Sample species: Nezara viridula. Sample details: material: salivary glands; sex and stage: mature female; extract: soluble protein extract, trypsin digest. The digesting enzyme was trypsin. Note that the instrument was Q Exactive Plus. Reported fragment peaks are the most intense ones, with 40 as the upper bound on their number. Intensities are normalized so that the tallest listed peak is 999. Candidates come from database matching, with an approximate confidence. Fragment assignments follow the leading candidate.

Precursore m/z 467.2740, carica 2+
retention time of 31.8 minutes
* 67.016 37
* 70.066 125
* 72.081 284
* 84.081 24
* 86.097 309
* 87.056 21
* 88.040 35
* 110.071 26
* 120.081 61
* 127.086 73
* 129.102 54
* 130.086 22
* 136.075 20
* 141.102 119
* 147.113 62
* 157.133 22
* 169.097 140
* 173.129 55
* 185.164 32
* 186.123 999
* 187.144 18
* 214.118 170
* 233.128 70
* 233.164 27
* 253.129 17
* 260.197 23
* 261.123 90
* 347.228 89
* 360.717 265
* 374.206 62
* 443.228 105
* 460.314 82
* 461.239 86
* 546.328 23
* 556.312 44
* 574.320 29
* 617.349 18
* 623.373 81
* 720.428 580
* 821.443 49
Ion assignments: y1 +K 147.113, y2 +I 260.197, y3 +S 347.228, y4 +L 460.314, y5 +Y 623.373, y6 +P 720.428, y6^2+ 360.717, b2 +NV 214.118, y1-H2O 129.102, y1-NH3 130.086, a1 87.056, a2 186.123, int(PY-CO) 233.128, int(PY) 261.123, int(PYL) 374.206, int(PYLS) 461.239, int(PYLSI) 574.320, imm(P) 70.066, imm(V) 72.081, imm(K-NH3) 84.081, imm(L/I) 86.097, imm(Y) 136.075
Matches:
  NVPYLSIK - 99%
PTMs: none | Calculated monoisotopic mass: 932.5331 Da | Mass error: +0.4 ppm | Bonds covered: 6 of 7 | Taxon: Nezara viridula | Observed mass: 932.533 Da